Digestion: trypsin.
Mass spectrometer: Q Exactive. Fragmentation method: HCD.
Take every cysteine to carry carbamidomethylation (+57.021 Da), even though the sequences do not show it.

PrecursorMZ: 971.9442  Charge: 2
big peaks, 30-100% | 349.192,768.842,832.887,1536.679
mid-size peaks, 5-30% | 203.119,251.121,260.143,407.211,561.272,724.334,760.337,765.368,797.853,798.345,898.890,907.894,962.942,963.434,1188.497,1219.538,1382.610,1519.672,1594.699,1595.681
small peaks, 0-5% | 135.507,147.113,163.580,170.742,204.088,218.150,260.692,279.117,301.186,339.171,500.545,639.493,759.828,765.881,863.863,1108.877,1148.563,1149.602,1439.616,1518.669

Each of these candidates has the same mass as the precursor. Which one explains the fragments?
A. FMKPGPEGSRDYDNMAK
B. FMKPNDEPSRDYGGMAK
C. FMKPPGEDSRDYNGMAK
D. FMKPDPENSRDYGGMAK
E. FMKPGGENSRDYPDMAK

The answer is E. Matches (b and y ions) = 13 for A, 12 for B, 13 for C, 12 for D and 15 for E.

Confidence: 0.99
Assigned peaks:
147.113,y(1)
218.150,y(2)
349.192,y(3)
561.272,y(5)
724.334,y(6)
1439.616,y(13)
1536.679,y(14)
768.842,y(14)^2
832.887,y(15)^2
279.117,b(2)
407.211,b(3)
1382.610,b(12)
1594.699,b(14)
797.853,b(14)^2
898.890,b(16)^2
1518.669,y(14)-18
251.121,a(2)
962.942,precursor-18^2
963.434,precursor-17^2
260.143,int MK